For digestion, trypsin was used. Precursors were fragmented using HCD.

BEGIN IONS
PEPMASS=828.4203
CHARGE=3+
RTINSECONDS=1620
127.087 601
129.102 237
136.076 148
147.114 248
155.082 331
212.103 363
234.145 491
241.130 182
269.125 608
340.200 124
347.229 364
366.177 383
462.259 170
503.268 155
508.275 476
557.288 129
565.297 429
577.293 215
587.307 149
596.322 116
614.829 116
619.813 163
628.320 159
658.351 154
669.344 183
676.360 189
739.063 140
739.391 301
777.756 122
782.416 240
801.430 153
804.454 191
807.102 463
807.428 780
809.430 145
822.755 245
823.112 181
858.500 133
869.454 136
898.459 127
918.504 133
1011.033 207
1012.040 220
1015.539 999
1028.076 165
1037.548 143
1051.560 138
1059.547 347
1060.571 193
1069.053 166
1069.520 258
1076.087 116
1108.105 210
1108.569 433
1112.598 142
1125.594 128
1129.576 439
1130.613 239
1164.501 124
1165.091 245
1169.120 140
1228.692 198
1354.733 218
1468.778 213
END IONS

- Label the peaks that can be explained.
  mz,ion
1015.539,y9
269.125,b4
127.087,a2
234.145,y2
508.275,y9^2
1129.576,y10
565.297,y10^2
366.177,b5
347.229,y3
212.103,b3
1059.547,y19^2
155.082,b2
147.114,y1
822.755,parent-NH3^3
1165.091,y22^2
129.102,y1-H2O
577.293,y5
1011.033,y18^2
804.454,y7
676.360,y6
669.344,b14-NH3^2
241.130,a4
462.259,y4
628.320,b13^2
503.268,b11^2
658.351,y12^2
136.076,imm(Y)
918.504,y8
858.500,b10
898.459,y16^2
340.200,PNK internal
614.829,y11^2

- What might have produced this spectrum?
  {"GPGGPPPKGLM[Oxidation]YSVNPNKVDDLSK": "almost certain, 99%"}

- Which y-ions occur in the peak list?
  y1, y2, y3, y4, y5, y6, y7, y8, y9, y10, y11, y12, y16, y18, y19 and y22.

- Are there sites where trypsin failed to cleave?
  After K8 and K18; 2 in total.